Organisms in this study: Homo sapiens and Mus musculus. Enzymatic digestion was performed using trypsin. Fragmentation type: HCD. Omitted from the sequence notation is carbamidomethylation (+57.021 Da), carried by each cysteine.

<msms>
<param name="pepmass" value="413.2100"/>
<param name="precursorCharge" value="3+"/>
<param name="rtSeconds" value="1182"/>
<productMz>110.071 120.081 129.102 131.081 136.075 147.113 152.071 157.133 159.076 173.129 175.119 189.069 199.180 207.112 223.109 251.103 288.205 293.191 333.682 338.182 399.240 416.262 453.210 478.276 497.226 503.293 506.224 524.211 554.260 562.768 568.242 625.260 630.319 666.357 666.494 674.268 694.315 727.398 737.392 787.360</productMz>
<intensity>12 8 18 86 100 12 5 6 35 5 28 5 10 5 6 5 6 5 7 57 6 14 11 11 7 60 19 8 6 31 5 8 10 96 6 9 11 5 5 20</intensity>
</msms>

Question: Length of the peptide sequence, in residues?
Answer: The peptide is 10 residues long.

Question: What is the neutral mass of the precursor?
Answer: It is 1236.608 Da, since (m/z − 1.00728) × 3 gives that value.

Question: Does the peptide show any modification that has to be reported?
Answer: Nope.

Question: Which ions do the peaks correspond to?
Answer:
mz,ion
136.075,imm(Y)
175.119,y1+
199.180,a2+
338.182,y2+
453.210,y3+
497.226,y8-H2O++
506.224,y8++
554.260,y9-NH3++
562.768,y9++
568.242,y4+
625.260,y5+

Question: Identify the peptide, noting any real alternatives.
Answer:
1. LIRETGDDYR (0.99)